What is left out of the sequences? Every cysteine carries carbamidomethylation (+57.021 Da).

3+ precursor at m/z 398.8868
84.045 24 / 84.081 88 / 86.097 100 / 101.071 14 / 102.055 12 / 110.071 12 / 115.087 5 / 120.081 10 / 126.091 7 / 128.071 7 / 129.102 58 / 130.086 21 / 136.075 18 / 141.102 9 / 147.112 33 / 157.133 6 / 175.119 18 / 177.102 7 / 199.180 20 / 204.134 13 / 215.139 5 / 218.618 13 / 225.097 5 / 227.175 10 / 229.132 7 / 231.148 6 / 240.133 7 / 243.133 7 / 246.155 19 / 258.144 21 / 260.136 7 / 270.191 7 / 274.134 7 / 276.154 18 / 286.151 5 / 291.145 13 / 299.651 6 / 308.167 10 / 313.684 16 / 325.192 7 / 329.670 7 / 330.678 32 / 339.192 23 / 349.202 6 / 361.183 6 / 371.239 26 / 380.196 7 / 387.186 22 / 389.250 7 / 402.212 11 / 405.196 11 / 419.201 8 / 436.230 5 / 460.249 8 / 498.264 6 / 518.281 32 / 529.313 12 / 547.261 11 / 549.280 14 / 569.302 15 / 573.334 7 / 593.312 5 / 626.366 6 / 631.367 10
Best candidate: [+42.0106]-KHQQLLEEK
Probability correct: 85%
PTMs: acetylation on the N-terminus
Elemental formula: C52H87N15O17
Calculated mass: 1193.6404 Da
Precursor mass error: -1.6 ppm
Share of listed intensity explained: 67%
Protein match: Myosin-10 (Myh10, Q61879)
Taxon: Mus musculus
Matched peaks: 84.05: immonium E-18 | 84.08: immonium K-17 | 86.10: immonium L/I | 101.07: immonium Q | 102.06: immonium E | 110.07: immonium H | 129.10: y1-18 | 130.09: y1-17 | 147.11: y1 | 199.18: int. LL-28 | 215.14: int. LE-28 | 218.62: b3^2 | 227.18: int. LL | 243.13: int. LE | 258.14: y2-18 | 274.13: b4-17^2 | 276.15: y2 | 291.15: b2-17 | 308.17: b2 | 330.68: b5-17^2 | 339.19: b5^2 | 387.19: y3-18 | 405.20: y3 | 419.20: b3-17 | 436.23: b3 | 460.25: b7^2 | 518.28: y4 | 547.26: b4-17 | 631.37: y5

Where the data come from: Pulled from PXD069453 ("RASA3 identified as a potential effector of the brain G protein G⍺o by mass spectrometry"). Source organism: Mus musculus. Conditions of this sample: material: whole brain lysate immunoprecipitate; treatment: anti-Gαo IP, GTPγS; dose: 100 µM nucleotide; extract: gel plug in-gel tryptic digest. The proteins were cleaved with trypsin. Run on Q Exactive Plus, fragmented with HCD.